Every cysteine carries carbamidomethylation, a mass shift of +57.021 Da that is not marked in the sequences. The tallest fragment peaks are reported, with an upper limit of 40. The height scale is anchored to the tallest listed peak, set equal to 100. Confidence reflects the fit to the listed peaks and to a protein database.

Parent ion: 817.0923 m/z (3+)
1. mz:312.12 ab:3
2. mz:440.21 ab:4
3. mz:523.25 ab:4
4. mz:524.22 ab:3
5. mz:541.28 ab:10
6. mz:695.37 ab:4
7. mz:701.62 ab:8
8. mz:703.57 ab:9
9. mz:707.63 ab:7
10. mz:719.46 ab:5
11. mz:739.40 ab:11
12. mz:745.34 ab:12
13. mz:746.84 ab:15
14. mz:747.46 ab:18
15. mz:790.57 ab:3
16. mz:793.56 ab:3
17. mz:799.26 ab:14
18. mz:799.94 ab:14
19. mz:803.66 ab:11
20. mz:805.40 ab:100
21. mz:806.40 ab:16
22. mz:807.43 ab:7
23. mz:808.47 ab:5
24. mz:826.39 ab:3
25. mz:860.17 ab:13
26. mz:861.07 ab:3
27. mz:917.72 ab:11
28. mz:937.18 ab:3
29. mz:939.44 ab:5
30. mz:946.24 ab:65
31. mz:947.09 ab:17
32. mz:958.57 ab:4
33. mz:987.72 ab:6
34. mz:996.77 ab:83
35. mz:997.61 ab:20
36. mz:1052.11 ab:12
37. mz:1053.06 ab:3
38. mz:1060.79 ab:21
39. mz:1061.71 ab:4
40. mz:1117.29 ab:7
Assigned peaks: 719.46 y6, 703.57 y12++, 746.84 y13++ +S, 803.66 y14++ +L, 860.17 y15++ +L, 917.72 y16++ +D, 946.24 y17++ +G, 996.77 y18++ +T, 1060.79 y19++ +Q, 1117.29 y20++ +L, 745.34 y20+++, 937.18 y17-H2O++, 440.21 b4-H2O, 541.28 b5-H2O, 826.39 b8-H2O, 939.44 b9-H2O, 739.40 y20-H2O+++ or y20-NH3+++
What it could be:
#1 ESLQTGDLLSTFHTISPSFQLK [very high]
PTMs: none | Error: +0.6 ppm | Matched intensity: 51%

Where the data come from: Tandem mass spectra were obtained on Orbitrap Fusion ETD by means of CID fragmentation. MS2 resolution: low (0.5 m/z tolerance). Source: synthetic peptides.